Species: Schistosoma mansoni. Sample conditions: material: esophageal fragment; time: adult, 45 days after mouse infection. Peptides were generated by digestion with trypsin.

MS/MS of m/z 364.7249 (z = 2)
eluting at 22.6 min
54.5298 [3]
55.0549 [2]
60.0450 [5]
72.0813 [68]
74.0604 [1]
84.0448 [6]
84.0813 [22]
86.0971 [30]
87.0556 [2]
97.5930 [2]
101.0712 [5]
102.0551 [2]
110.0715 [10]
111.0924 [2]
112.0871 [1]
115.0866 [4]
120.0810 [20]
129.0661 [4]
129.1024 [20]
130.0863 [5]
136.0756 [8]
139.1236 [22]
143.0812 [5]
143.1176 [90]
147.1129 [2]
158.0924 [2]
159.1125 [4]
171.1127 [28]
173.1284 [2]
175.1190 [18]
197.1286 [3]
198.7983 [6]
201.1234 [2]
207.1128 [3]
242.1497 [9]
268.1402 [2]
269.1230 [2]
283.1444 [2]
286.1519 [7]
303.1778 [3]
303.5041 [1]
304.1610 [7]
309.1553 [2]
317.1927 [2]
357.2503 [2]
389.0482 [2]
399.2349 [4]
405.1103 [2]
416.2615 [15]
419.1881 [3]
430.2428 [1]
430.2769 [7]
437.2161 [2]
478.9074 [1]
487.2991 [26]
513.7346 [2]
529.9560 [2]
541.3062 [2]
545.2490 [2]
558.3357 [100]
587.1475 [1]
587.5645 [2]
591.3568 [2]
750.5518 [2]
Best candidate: AVAALQR
Confidence: 99%
Elemental formula: C31H57N11O9
Theoretical neutral mass: 727.4341 Da
Precursor error: +1.6 ppm
Matched intensity: 68%
Cleavages seen: 5 of 6
Protein match: Spectrin beta chain (A0A3Q0KNV9)
Position in protein: 1848-1854
Neutral mass: 727.435 Da
Order not shown by the fragments: A1-V2
Fragment matches: Imm-V (72.0813) | Imm-Q-NH3 (84.0448) | Imm-L/I (86.0971) | Imm-Q (101.0712) | Imm-R-NH3 (112.0871) | int(AA-CO) (115.0866) | int(AA) (143.0812) | a2+ (143.1176) | y1-NH3+ (158.0924) | b2+ (171.1127) | y1+ (175.1190) | b3+ (242.1497) | y2-NH3+ (286.1519) | y2+ (303.1778) | y3-NH3+ (399.2349) | y3+ (416.2615) | y4+ (487.2991) | y5-NH3+ (541.3062) | y5+ (558.3357)